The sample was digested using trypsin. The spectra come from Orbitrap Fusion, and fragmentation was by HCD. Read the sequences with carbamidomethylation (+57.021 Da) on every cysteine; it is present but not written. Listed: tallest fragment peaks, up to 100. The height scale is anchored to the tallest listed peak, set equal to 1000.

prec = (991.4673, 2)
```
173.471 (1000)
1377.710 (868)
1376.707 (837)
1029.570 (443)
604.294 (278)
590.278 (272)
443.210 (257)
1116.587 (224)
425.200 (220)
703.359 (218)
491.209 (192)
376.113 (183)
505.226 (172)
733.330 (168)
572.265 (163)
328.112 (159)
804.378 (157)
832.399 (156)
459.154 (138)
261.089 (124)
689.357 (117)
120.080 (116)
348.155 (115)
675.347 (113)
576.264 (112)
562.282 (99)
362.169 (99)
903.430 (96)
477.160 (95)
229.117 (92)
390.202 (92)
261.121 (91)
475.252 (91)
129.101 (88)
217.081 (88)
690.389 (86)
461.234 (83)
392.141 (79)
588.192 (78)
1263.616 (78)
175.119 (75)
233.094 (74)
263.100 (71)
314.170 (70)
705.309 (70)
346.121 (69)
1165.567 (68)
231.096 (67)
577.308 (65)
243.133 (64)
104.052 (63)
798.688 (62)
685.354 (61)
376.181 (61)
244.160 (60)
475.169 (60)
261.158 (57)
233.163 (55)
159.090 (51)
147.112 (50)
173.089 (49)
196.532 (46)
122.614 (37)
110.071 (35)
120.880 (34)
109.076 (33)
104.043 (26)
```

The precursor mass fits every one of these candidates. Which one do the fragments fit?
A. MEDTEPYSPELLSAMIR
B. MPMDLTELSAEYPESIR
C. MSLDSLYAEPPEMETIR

A, i.e. MEDTEPYSPELLSAMIR. Number of matched b and y ions: 9 for A, 2 for B and 1 for C.

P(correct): 0.99
Assignments:
104.052  imm M
175.119  y(1)
233.094  a(2)
261.089  b(2)
328.112  internal EDT-H2O
346.121  internal EDT
348.155  internal PYS
376.113  b(3)
459.154  b(4)-H2O
477.160  b(4)
491.209  internal TEPY
577.308  y(5)
588.192  b(5)-H2O
690.389  y(6)
1029.570  y(9)
1116.587  y(10)
1376.707  y(12)
1377.710  y(12) isotope